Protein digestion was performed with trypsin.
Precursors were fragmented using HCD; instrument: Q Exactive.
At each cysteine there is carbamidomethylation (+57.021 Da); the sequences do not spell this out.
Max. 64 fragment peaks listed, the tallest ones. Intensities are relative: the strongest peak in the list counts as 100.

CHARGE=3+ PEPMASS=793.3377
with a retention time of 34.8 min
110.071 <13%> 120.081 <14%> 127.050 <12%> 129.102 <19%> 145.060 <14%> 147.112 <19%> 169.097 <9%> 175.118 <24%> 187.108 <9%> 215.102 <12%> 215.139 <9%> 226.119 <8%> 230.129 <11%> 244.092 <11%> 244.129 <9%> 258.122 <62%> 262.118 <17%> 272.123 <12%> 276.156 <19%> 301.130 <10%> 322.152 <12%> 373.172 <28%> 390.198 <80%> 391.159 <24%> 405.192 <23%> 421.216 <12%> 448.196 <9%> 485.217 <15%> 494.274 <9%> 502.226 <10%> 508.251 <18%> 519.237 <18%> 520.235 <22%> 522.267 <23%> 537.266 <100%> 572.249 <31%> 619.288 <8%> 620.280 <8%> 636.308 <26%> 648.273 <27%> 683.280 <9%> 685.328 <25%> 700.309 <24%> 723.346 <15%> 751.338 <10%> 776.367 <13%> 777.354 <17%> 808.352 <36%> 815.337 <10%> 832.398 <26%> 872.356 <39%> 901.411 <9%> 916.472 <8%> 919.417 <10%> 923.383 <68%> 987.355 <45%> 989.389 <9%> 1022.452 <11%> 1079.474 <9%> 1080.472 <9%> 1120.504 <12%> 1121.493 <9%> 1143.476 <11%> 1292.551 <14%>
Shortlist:
* VDGLHYFSSDNGVDGDQSYM(ox)R 0.99
Precursor error: -0.2 ppm | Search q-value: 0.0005 | Stretches of unproven order: V1-D2, L4-H5, S8-D10, V13-D14
Fragment annotation: 110.071 = immonium H; 120.081 = immonium F; 175.118 = y1; 187.108 = a2; 215.102 = b2; 244.129 = a3; 272.123 = b3; 322.152 = y2; 421.216 = y3-CH4SO; 448.196 = internal HYF; 485.217 = y3; 494.274 = a5; 508.251 = y4-CH4SO; 522.267 = b5; 572.249 = y4; 636.308 = y5-CH4SO; 683.280 = y5-NH3; 685.328 = b6; 700.309 = y5; 751.338 = y6-CH4SO; 808.352 = y7-CH4SO; 815.337 = y6; 832.398 = b7; 872.356 = y7; 901.411 = b8-H2O; 923.383 = y8-CH4SO; 1022.452 = y9-CH4SO; 1079.474 = y10-CH4SO; 1080.472 = y10-CH4SO 13C; 1121.493 = b10; 1143.476 = y10; 1292.551 = b12